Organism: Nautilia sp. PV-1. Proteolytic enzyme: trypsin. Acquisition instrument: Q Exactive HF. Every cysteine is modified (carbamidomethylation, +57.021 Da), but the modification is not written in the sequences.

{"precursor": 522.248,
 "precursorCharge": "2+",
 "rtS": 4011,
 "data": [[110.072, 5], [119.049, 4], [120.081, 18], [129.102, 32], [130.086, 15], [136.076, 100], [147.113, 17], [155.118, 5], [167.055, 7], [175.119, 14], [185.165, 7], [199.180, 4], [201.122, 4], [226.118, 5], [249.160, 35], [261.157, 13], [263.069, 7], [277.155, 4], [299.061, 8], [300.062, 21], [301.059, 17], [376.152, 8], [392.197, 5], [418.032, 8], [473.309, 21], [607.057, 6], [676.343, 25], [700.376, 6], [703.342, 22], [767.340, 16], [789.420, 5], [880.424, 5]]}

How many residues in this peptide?
Number of residues: 8.

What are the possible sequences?
YLDM[Oxidation]IMNK (95%)

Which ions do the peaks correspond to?
y1-H2O at 129.102 | y1-NH3 at 130.086 | imm(Y) at 136.076 | y1 at 147.113 | a2 at 249.160 | y2 at 261.157 | int. DM[Oxidation] at 263.069 | b2 at 277.155 | int. LDM[Oxidation] at 376.152 | y3 at 392.197 | y6-CH4SO at 703.342 | y6 at 767.340 | y7 at 880.424

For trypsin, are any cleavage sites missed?
It has none.